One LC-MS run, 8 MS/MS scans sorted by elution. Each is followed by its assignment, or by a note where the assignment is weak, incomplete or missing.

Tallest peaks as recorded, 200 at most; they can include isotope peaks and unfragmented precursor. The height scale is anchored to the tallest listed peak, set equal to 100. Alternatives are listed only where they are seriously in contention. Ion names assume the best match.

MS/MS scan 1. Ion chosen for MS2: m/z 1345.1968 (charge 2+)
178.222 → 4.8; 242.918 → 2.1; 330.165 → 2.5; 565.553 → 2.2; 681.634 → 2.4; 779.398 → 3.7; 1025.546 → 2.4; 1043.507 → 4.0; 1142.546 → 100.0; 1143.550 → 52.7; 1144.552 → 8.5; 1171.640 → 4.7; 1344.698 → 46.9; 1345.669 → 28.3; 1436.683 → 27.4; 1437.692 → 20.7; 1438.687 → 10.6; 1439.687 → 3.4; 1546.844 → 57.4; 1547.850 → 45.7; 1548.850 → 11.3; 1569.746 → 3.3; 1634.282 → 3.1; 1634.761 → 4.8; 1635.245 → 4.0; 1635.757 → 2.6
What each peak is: no ion series assigned
First choice: no peptide assigned
Measured neutral mass: 2688.379 Da

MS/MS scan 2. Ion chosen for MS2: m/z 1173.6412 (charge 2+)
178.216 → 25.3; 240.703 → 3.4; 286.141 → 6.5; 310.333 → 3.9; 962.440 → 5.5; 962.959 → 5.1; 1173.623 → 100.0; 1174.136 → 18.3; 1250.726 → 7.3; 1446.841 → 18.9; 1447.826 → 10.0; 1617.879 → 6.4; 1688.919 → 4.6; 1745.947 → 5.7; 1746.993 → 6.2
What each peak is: b3 = 286.141; y12 = 1250.726; y14 = 1446.841; y16 = 1617.879; y17 = 1688.919; y18 = 1745.947
First choice: ADVLTTGAGNPVGD(-h2o)KLNVITVGPR
Reliability: very low, 25%
Competing matches: ADVLTTGAGNPVGDKLNVIT(-h2o)VGPR [very low, 10%]
These differ only in where the modification sits.
Measured neutral mass: 2345.268 Da

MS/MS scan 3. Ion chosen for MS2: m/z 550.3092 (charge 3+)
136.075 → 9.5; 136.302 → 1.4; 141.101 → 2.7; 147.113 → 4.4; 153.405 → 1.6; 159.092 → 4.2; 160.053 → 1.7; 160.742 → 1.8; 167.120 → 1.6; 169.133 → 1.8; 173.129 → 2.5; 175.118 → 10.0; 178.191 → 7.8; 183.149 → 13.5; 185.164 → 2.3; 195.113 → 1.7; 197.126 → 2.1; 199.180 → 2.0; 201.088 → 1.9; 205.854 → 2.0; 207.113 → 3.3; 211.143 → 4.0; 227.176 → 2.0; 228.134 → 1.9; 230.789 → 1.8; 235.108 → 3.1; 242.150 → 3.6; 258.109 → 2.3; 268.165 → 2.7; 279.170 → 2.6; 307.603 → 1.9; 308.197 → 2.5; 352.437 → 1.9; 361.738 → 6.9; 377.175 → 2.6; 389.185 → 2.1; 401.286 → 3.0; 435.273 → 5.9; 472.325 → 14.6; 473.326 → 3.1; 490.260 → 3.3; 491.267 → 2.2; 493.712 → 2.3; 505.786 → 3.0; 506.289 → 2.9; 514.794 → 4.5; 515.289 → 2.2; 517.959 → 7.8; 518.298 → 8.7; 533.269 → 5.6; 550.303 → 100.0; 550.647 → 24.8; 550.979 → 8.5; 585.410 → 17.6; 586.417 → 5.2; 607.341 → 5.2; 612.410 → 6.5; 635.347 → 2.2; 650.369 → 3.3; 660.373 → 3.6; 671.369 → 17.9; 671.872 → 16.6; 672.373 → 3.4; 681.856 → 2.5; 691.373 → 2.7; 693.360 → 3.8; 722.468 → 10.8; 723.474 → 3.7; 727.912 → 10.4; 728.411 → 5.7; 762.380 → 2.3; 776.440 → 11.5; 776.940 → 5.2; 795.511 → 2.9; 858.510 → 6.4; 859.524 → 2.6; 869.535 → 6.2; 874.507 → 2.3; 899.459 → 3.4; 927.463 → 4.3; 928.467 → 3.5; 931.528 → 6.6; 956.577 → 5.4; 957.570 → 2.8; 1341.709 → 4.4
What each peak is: a2 = 167.120; y1 = 175.118; internal PI-CO = 183.149; b2 = 195.113; internal LL-CO = 199.180; internal AE = 201.088; internal SF-CO = 207.113; internal PI = 211.143; internal LL = 227.176; internal SF = 235.108; internal IGA = 242.150; internal EQ = 258.109; internal PIG = 268.165; b3 = 308.197; y6++ = 361.738; y3 = 401.286; y7++ = 435.273; y4 = 472.325; y4 isotope = 473.326; y14+++ = 517.959; y14+++ isotope = 518.298; y5 = 585.410; y5 isotope = 586.417; y10++ = 607.341; y12++ = 671.369; y12++ isotope = 671.872; y12++ 2nd isotope = 672.373; b7 = 693.360; y6 = 722.468; y6 isotope = 723.474; y13++ = 727.912; y13++ isotope = 728.411; b8-H2O = 762.380; y14++ = 776.440; y14++ isotope = 776.940; y7 = 869.535; a9 = 899.459; b9 = 927.463; b9 isotope = 928.467; y8 = 956.577
First choice: PPIGAEQSFHLALLR
Reliability: very high, 99%
Calculated monoisotopic mass: 1647.9097 Da
Precursor error: -2.4 ppm
Bonds covered: 11 of 14
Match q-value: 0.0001
Measured neutral mass: 1647.906 Da
Residues whose order the peaks leave open: G4-A5, E6-Q7

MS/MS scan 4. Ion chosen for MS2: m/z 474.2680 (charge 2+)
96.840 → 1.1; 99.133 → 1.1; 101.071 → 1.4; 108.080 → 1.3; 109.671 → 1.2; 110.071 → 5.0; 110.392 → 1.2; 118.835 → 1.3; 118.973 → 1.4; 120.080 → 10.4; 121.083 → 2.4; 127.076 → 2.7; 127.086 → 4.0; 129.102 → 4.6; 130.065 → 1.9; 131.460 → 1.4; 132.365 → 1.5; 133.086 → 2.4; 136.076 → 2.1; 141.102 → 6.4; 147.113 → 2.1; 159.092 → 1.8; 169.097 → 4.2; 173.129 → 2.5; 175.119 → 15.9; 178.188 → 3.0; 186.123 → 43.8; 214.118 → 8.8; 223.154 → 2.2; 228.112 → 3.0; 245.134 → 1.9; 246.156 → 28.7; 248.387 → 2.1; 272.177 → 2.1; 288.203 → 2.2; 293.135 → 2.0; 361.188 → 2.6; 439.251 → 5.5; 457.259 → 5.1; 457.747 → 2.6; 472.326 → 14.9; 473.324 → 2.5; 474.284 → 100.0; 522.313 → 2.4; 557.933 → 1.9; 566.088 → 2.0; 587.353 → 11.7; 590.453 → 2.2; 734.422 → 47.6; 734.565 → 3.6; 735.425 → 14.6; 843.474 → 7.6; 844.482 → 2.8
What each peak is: F immonium = 120.080; F immonium isotope = 121.083; y1 = 175.119; a2 = 186.123; b2 = 214.118; y2 = 288.203; b3 = 361.188; y5 = 587.353; y6 = 734.422; y6 isotope = 735.425
First choice: VNFEAVLR
Reliability: high, 85%
Calculated monoisotopic mass: 946.5236 Da
Precursor error: -2.3 ppm
Bonds covered: 4 of 7
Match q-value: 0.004
Measured neutral mass: 946.521 Da
Residues whose order the peaks leave open: V1-N2, E4-V6

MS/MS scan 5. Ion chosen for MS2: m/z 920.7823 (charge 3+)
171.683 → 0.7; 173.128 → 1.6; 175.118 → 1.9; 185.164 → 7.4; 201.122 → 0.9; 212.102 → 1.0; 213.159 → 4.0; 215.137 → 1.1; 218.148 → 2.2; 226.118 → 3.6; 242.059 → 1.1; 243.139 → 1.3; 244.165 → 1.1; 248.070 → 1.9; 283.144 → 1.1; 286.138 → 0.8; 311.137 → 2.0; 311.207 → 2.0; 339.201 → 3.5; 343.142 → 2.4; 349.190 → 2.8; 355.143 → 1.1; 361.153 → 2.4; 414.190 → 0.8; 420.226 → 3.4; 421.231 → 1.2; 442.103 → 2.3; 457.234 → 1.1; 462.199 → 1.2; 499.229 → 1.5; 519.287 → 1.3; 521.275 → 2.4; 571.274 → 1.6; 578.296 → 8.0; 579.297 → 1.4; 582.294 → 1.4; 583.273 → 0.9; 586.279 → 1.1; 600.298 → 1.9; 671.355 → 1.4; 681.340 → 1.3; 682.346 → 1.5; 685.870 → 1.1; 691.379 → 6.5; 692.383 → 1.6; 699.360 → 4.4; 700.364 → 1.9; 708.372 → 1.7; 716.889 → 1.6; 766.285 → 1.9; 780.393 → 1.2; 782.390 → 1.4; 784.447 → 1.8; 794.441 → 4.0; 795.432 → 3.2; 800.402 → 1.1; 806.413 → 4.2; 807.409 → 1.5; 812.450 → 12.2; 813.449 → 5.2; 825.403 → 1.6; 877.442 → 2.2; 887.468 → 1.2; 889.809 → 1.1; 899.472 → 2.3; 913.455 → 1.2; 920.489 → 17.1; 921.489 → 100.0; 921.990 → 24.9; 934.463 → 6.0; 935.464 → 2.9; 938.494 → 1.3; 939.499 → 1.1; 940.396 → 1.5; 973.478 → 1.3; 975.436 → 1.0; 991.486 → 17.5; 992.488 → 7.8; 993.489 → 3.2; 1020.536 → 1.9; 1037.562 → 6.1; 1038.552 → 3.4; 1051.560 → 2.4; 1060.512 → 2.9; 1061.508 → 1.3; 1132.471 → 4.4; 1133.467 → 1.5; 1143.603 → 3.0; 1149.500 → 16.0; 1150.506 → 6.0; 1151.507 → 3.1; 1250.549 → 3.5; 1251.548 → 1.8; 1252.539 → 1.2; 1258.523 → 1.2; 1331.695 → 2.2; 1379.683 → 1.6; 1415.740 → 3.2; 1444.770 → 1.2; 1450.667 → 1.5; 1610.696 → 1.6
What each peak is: a2 = 185.164; y2-NH3 = 201.122; b2 = 213.159; internal LT = 215.137; y2 = 218.148; internal PGA = 226.118; internal C(cam)S = 248.070; internal LPGA = 339.201; internal IC(cam)S-H2O = 343.142; internal IC(cam)S = 361.153; b4 = 457.234; internal C(cam)SLT = 462.199; internal PGAIC(cam) = 499.229; b10++ = 519.287; b5 = 571.274; b6-NH3 = 682.346; b6 = 699.360; b6 isotope = 700.364; b7-H2O = 794.441; b7-NH3 = 795.432; b15++ = 806.413; b7 = 812.450; b7 isotope = 813.449; b16-H2O++ = 877.442; b18-H2O++ = 934.463; b10-NH3 = 1020.536; b10 = 1037.562; y12-NH3 = 1132.471; y12-NH3 isotope = 1133.467; y12 = 1149.500; y12 isotope = 1150.506; y12 2nd isotope = 1151.507; y13 = 1250.549; y13 isotope = 1251.548; b13-H2O = 1379.683; y15 = 1450.667; y16 = 1610.696
First choice: VLEDNKLPGAIC(cam)SLTC(cam)GGAD(-h2o)IGTAM(ox)AK
Reliability: very low, 20%
Competing matches: VLEDNKLPGAIC(cam)SLTC(cam)GGADIGT(-h2o)AM(ox)AK [very low, 15%]
These differ only in where the modification sits.
Measured neutral mass: 2759.325 Da

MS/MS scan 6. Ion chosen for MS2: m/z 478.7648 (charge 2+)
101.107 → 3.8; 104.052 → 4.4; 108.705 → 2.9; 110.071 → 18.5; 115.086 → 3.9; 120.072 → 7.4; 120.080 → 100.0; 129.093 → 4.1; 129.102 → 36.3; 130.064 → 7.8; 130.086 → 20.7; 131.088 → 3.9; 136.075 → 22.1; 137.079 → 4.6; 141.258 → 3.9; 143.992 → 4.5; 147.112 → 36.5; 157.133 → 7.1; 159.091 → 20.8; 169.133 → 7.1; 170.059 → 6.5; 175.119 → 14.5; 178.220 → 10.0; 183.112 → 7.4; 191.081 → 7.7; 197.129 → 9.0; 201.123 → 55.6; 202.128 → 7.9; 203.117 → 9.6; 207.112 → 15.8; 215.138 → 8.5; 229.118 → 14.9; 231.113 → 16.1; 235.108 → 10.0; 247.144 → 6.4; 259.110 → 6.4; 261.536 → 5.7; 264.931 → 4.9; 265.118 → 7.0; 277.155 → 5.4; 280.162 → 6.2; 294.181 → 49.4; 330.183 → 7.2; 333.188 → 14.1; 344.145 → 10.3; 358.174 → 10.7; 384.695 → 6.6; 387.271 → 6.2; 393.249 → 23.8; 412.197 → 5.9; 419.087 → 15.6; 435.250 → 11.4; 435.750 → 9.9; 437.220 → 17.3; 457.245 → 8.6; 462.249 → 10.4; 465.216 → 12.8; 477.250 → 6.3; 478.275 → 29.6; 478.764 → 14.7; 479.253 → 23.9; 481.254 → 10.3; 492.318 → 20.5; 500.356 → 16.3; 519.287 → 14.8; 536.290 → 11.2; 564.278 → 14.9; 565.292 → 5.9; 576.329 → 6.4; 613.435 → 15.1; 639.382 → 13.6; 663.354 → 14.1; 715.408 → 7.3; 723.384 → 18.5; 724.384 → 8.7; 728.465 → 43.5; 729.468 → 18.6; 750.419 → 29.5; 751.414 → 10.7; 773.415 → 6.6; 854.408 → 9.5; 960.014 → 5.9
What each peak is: K immonium = 101.107; F immonium = 120.080; y1-H2O = 129.102; y1-NH3 = 130.086; y1-NH3 isotope = 131.088; y1 = 147.112; a2 = 207.112; b2 = 235.108; y2-NH3 = 277.155; y2 = 294.181; internal T(-h2o)FV = 330.183; y3 = 393.249; y7++ = 435.250; y7++ isotope = 435.750; a4 = 437.220; b4 = 465.216; internal FT(-h2o)FV = 477.250; parent++ = 478.764; y4 = 492.318; a5 = 536.290; b5 = 564.278; y5 = 639.382; b6 = 663.354
First choice: SFT(-h2o)FVVFK
Reliability: high, 85%
Calculated monoisotopic mass: 955.5167 Da
Precursor error: -1.8 ppm
Bonds covered: 7 of 7
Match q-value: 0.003
Measured neutral mass: 955.515 Da
Residues whose order the peaks leave open: none

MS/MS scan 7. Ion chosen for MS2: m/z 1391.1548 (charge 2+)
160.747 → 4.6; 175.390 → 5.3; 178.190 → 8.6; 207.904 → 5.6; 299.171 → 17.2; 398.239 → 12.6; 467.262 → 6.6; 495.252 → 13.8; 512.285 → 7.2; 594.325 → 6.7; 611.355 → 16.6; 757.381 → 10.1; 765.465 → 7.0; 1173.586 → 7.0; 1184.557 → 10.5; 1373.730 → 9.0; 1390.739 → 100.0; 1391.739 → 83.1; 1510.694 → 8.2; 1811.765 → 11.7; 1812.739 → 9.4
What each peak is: b3 = 299.171; b4 = 398.239; b5-NH3 = 495.252; b5 = 512.285; b6-NH3 = 594.325; b6 = 611.355; b7-NH3 = 757.381; y10 = 1184.557; y12 = 1510.694; y15 = 1811.765
First choice: NALVNVYPVGEDYYAC(cam)TETNFITK
Reliability: high, 90%
Calculated monoisotopic mass: 2780.3003 Da
Precursor error: -1.9 ppm
Bonds covered: 7 of 23
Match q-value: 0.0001
Measured neutral mass: 2780.295 Da
Residues whose order the peaks leave open: N1-L3, Y7-V9, G10-D12, A15-K24

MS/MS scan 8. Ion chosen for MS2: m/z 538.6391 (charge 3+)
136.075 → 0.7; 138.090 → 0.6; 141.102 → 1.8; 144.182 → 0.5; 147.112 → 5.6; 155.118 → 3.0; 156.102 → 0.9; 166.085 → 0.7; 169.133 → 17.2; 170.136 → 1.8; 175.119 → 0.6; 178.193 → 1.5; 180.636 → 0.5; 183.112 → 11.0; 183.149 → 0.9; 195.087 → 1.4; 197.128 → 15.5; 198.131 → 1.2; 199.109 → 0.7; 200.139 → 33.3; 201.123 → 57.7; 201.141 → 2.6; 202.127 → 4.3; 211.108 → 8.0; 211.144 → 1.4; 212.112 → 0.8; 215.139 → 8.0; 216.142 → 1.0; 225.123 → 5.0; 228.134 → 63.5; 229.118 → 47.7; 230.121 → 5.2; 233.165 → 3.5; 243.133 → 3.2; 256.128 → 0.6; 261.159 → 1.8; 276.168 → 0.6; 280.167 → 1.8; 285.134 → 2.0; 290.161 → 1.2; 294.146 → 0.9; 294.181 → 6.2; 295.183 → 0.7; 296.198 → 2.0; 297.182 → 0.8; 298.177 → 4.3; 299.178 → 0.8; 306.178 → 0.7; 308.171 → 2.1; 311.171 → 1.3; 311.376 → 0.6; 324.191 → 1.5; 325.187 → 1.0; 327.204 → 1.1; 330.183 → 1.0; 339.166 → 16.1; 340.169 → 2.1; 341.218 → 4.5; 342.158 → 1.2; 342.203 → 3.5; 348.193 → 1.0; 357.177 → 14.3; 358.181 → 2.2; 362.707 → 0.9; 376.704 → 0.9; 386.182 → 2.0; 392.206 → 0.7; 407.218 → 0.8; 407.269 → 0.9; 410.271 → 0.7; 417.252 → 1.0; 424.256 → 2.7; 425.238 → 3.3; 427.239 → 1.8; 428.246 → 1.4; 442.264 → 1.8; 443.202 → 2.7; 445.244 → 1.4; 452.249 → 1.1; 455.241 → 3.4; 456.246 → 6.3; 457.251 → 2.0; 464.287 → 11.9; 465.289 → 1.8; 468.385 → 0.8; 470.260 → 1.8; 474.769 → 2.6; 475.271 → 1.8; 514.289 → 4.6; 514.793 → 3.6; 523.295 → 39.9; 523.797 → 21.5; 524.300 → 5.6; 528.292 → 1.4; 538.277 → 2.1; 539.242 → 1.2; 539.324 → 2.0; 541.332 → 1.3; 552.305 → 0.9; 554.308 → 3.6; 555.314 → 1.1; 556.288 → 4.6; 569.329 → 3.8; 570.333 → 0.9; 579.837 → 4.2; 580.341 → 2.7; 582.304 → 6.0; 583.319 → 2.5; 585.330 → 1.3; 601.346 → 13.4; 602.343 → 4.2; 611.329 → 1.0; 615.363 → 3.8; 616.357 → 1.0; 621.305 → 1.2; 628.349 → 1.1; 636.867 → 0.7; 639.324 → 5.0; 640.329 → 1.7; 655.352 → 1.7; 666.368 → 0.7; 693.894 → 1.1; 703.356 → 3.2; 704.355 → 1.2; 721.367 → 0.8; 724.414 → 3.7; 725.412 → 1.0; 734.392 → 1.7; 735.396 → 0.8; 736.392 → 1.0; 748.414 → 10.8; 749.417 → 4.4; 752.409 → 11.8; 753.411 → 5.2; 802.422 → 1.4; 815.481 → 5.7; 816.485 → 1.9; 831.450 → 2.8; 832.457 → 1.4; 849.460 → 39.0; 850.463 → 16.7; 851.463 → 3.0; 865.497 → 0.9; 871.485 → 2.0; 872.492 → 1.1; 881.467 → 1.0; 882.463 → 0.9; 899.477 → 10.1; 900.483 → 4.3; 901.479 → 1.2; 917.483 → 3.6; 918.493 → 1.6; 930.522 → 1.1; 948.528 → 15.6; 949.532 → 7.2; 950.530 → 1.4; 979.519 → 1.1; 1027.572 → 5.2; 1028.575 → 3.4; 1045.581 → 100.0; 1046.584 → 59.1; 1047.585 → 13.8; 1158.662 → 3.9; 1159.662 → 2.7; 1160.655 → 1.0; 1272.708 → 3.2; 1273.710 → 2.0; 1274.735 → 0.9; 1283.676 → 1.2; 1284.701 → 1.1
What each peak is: y1 = 147.112; internal PV-CO = 169.133; internal PV-CO isotope = 170.136; internal IP-CO = 183.149; internal HG = 195.087; internal PV = 197.128; internal PV isotope = 198.131; internal IN-CO = 200.139; a2 = 201.123; internal IN-CO isotope = 201.141; a2 isotope = 202.127; b2-H2O = 211.108; internal IP = 211.144; b2-H2O isotope = 212.112; internal EI-CO = 215.139; internal EI-CO isotope = 216.142; internal EI-H2O = 225.123; internal IN = 228.134; b2 = 229.118; b2 isotope = 230.121; internal LF-CO = 233.165; internal EI = 243.133; internal LF = 261.159; y2-H2O = 276.168; internal PVT-H2O = 280.167; internal FH = 285.134; y2 = 294.181; y2 isotope = 295.183; internal PVT = 298.177; internal PVT isotope = 299.178; internal HGL = 308.171; b3-H2O = 324.191; internal NIP = 325.187; internal VTF-H2O = 330.183; internal EIN-H2O = 339.166; internal EIN-H2O isotope = 340.169; internal INI = 341.218; internal FHG = 342.158; b3 = 342.203; internal VTF = 348.193; internal EIN = 357.177; internal EIN isotope = 358.181; internal TFH = 386.182; y3 = 407.269; internal NIPV = 424.256; y7++ = 425.238; internal TFHG = 443.202; internal PVTF = 445.244; internal FHGL = 455.241; b4 = 456.246; b4 isotope = 457.251; y4 = 464.287; y4 isotope = 465.289; internal EINI = 470.260; y8++ = 474.769; y8++ isotope = 475.271; y9-H2O++ = 514.289; y9-H2O++ isotope = 514.793; y9++ = 523.295; y9++ isotope = 523.797; y9++ 2nd isotope = 524.300; a5 = 541.332; b5-NH3 = 552.305; b5 = 569.329; b5 isotope = 570.333; y10++ = 579.837; y10++ isotope = 580.341; internal PVTFH = 582.304; y5 = 601.346; y11-NH3++ = 628.349; internal PVTFHG = 639.324; internal PVTFHG isotope = 640.329; y6 = 748.414; y6 isotope = 749.417; y7-H2O = 831.450; y7-H2O isotope = 832.457; y7 = 849.460; y7 isotope = 850.463; y7 2nd isotope = 851.463; y8-H2O = 930.522; y8 = 948.528; y8 isotope = 949.532; y8 2nd isotope = 950.530; y9-H2O = 1027.572; y9-H2O isotope = 1028.575; y9 = 1045.581; y9 isotope = 1046.584; y9 2nd isotope = 1047.585; y10 = 1158.662; y10 isotope = 1159.662; y11 = 1272.708; y11 isotope = 1273.710
First choice: VEINIPVTFHGLFK
Reliability: very high, 99%
Calculated monoisotopic mass: 1612.8977 Da
Precursor error: -1.4 ppm
Bonds covered: 12 of 13
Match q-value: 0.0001
Measured neutral mass: 1612.895 Da
Residues whose order the peaks leave open: V1-E2

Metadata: Source species: Homo sapiens. Experimental condition: material: retinal pigment epithelium, organelle-enriched fraction; clinical group: no AMD (Minnesota Grading System stage 1). Digestion protease: trypsin. Data were collected on Orbitrap Fusion Lumos.